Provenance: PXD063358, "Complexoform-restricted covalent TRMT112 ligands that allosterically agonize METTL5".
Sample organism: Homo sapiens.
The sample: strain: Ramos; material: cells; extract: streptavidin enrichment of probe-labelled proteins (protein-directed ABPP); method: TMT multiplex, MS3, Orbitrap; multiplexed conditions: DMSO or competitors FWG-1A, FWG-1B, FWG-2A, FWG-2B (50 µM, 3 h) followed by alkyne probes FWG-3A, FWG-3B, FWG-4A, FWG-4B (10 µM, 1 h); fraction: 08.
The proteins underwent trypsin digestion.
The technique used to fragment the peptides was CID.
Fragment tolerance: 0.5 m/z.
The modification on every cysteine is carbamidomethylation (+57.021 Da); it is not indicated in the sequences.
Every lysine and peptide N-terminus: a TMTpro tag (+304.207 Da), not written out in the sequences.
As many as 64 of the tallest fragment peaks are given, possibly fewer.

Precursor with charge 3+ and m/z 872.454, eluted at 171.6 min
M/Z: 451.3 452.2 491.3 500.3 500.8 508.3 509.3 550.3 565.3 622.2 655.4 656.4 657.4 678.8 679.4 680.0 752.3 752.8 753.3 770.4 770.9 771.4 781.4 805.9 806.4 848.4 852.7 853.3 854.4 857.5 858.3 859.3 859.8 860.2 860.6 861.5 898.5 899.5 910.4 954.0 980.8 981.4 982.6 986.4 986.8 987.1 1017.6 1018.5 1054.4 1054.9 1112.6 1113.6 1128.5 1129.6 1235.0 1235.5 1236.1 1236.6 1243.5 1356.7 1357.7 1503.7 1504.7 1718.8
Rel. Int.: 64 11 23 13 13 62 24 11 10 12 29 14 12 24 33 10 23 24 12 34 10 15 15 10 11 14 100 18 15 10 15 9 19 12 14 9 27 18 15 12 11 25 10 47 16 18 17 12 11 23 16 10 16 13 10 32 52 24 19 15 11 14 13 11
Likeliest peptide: SELFEAFDLFDVQDFGK
Chance of being right: 99%
Mods: only the fixed ones; Elemental formula: C110[13C]14H181N21[15N]4O36; Share of listed intensity explained: 42%; Bond coverage: 11 of 16; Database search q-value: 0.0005; From protein: Proto-oncogene vav (VAV1, P15498); Protein positions: 91-107; Taxon: Homo sapiens; Measured neutral mass: 2614.340 Da
Peak identities: 451.3: y1, 452.2: y1 iso1, 491.3: y2-NH3 or b6++, 508.3: y2, 509.3: y2 iso1, 655.4: y3, 656.4: y3 iso1, 678.8: b9++, 752.3: b10++ or y4-H2O, 770.4: y4, 781.4: b4, 898.5: y5, 899.5: y5 iso1, 910.4: b5, 980.8: b14++, 1054.9: b15++, 1112.6: y7 or y16++, 1128.5: b7, 1129.6: b7 iso1, 1243.5: b8, 1356.7: b9, 1357.7: b9 iso1, 1503.7: b10, 1504.7: b10 iso1